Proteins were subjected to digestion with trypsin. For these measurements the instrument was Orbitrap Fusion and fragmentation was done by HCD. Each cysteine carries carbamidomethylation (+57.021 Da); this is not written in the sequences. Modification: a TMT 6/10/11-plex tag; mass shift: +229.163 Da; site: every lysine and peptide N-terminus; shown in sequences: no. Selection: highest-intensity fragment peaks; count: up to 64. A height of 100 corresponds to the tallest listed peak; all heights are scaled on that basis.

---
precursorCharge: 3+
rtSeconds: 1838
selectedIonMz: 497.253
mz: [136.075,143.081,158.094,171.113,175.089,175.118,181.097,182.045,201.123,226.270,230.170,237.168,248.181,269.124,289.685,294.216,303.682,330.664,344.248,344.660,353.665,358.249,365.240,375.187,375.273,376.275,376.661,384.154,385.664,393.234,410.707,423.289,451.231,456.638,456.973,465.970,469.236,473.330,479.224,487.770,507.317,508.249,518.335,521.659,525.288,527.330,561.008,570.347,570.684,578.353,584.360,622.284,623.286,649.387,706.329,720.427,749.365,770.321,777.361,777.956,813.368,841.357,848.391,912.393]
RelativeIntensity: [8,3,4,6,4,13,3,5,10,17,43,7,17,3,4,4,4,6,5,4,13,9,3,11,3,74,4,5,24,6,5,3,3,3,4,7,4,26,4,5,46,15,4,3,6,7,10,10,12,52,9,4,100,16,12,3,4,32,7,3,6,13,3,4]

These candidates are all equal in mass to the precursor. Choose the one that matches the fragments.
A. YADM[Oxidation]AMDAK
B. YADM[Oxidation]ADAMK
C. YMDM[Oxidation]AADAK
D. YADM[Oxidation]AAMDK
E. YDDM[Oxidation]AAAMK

Select E (YDDM[Oxidation]AAAMK). Matches (b and y ions) = 2 for A, 6 for B, 2 for C, 2 for D and 10 for E.

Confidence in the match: 0.99
Fragment assignments: {"136.075": "imm. Y", "143.081": "internal-AA", "230.170": "whole tag", "365.240": "a1", "376.275": "y1", "393.234": "b1", "507.317": "y2", "578.353": "y3", "623.286": "b3", "649.387": "y4", "720.427": "y5", "770.321": "b4", "777.361": "b5-CH4SO", "813.368": "a5", "841.357": "b5", "912.393": "b6"}